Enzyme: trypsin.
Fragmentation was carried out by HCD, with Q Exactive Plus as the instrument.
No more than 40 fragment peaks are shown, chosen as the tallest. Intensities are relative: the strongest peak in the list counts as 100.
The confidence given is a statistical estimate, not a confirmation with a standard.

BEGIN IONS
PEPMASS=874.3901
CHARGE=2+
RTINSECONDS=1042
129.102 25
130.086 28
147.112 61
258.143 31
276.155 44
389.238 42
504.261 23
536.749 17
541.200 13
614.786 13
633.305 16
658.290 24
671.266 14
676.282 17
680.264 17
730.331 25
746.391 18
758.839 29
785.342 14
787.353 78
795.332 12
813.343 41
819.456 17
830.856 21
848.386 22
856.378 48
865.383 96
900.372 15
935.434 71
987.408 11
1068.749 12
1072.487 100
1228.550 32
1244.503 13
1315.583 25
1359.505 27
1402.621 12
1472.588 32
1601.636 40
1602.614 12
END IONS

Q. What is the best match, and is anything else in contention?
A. SSGGGSSGVHSSQEDLEK (99%)

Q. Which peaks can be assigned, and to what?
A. 129.102 (y1-18) | 130.086 (y1-17) | 147.112 (y1) | 258.143 (y2-18) | 276.155 (y2) | 389.238 (y3) | 504.261 (y4) | 536.749 (y9^2+) | 614.786 (y11^2+) | 633.305 (y5) | 658.290 (b9-18) | 671.266 (b15-18^2+) | 676.282 (b9) | 680.264 (b15^2+) | 730.331 (y14^2+) | 758.839 (y15^2+) | 785.342 (a10) | 787.353 (y16^2+) | 795.332 (b10-18) | 813.343 (b10) | 830.856 (y17^2+) | 848.386 (y7) | 865.383 (parent-18^2+) | 900.372 (b11) | 935.434 (y8) | 987.408 (b12) | 1072.487 (y9) | 1228.550 (y11) | 1244.503 (b14) | 1315.583 (y12) | 1359.505 (b15) | 1402.621 (y13) | 1472.588 (b16) | 1601.636 (b17)

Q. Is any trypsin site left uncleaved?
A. No missed cleavages.

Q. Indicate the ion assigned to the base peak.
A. The peak at m/z 1072.487 is the ion y9, which here means the last 9 residues (HSSQEDLEK), charge 1+.

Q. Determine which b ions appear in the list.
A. b9, b10, b11, b12, b14, b15, b16 and b17.